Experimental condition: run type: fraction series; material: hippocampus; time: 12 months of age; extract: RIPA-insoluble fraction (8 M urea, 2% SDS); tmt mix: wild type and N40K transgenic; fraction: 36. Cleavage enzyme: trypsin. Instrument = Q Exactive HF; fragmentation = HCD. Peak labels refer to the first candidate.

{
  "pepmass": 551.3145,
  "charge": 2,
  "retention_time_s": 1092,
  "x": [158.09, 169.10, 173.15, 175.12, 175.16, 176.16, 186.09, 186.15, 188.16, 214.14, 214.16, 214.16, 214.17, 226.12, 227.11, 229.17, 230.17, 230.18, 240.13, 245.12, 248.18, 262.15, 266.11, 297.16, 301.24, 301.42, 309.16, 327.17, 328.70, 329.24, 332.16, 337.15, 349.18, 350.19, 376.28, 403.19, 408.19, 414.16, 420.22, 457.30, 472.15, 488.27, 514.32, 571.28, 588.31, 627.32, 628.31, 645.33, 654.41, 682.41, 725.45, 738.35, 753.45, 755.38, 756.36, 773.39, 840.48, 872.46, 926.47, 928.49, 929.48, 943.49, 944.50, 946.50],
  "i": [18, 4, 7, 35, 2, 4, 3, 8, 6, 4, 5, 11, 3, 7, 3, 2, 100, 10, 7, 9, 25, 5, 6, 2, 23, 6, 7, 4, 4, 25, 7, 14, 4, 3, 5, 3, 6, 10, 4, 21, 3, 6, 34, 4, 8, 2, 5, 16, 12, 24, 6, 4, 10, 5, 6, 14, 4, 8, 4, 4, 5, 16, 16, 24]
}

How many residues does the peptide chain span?
A total of 9 residues.

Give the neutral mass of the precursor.
With 1.00728 as the proton mass, (m/z − 1.00728) × 2 = 1100.614 Da.

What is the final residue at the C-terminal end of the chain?
R, that is, arginine.

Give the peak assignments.
- 158.09: y1-NH3
- 169.10: int PA
- 175.12: y1
- 186.09: int QG
- 226.12: int GPA
- 230.17: whole tag
- 240.13: int PAA
- 245.12: y2-NH3
- 262.15: y2
- 297.16: int GPAA
- 301.24: a1
- 327.17: int PAAS
- 329.24: b1
- 332.16: y3-NH3
- 349.18: y3
- 403.19: y4-NH3
- 420.22: y4
- 457.30: b2
- 514.32: b3
- 571.28: y6-NH3
- 588.31: y6
- 627.32: y7-H2O
- 628.31: y7-NH3
- 645.33: y7
- 654.41: a5
- 682.41: b5
- 725.45: a6
- 753.45: b6
- 755.38: y8-H2O
- 756.36: y8-NH3
- 773.39: y8
- 840.48: b7

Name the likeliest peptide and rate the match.
* [+229.1629]-VQGPAASSR [99%]

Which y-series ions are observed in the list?
y1, y2, y3, y4, y6, y7 and y8.

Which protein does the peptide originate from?
Fas-binding factor 1 (Fbf1, A2A870), residues 1100 to 1108.

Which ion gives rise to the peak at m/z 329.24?
Identity of m/z 329.24: b1 - the first residue (V), charge 1+.

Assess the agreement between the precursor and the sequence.
Taking 551.3143 as the calculated m/z, the error equals +0.3 ppm.